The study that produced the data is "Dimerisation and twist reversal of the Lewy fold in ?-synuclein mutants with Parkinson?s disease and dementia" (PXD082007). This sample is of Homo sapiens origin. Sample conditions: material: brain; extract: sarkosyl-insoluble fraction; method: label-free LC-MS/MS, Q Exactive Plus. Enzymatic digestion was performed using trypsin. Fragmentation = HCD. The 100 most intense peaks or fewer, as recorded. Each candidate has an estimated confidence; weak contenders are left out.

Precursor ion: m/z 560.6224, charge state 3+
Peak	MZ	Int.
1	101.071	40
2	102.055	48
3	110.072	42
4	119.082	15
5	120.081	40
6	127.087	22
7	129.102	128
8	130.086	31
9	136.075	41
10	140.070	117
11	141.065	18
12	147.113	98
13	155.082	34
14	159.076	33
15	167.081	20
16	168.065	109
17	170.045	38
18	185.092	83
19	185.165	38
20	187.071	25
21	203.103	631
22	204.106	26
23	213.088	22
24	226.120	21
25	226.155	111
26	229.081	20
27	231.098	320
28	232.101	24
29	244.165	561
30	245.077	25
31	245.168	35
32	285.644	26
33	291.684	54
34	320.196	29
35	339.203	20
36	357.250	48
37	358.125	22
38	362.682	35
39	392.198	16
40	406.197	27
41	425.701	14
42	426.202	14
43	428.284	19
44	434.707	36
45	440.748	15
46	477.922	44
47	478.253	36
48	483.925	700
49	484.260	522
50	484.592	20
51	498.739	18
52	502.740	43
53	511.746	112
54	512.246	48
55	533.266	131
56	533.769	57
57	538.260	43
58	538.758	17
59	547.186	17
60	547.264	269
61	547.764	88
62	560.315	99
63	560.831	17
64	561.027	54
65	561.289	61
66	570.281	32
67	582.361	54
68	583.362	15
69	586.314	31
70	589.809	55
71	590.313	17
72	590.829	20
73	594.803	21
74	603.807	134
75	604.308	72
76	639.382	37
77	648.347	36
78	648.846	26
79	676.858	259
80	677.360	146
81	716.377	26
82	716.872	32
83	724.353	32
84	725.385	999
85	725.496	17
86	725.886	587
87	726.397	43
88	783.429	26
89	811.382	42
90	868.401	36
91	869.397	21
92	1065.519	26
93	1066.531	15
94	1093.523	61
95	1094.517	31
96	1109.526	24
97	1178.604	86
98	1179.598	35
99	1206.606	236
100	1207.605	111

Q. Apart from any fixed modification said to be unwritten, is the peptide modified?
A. No modification to report.

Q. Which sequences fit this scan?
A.
* TEPGARMGPGSGPGALPK, very strong

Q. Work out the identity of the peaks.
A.
m/z 147.113: y1
m/z 244.165: y2
m/z 357.250: y3
m/z 428.284: y4
m/z 582.361: y6
m/z 291.684: y6^2+
m/z 639.382: y7
m/z 320.196: y7^2+
m/z 783.429: y9
m/z 440.748: y10^2+
m/z 648.347: y14^2+
m/z 676.858: y15^2+
m/z 725.385: y16^2+
m/z 483.925: y16^3+
m/z 231.098: b2
m/z 129.102: y1-H2O
m/z 130.086: y1-NH3
m/z 226.155: y2-H2O
m/z 716.377: y16-H2O^2+
m/z 716.872: y16-NH3^2+
m/z 213.088: b2-H2O
m/z 203.103: a2
m/z 127.087: internal-PG-CO
m/z 155.082: internal-PG
m/z 226.120: internal-PGA
m/z 339.203: internal-PGAL
m/z 570.281: internal-PGARMG
m/z 102.055: imm E
m/z 204.106: a2 13C
m/z 232.101: b2 13C
m/z 245.168: y2 13C
m/z 484.260: y16^3+ 13C
m/z 484.592: y16^3+ 13C2
m/z 583.362: y6 13C
m/z 648.846: y14^2+ 13C
m/z 677.360: y15^2+ 13C
m/z 725.886: y16^2+ 13C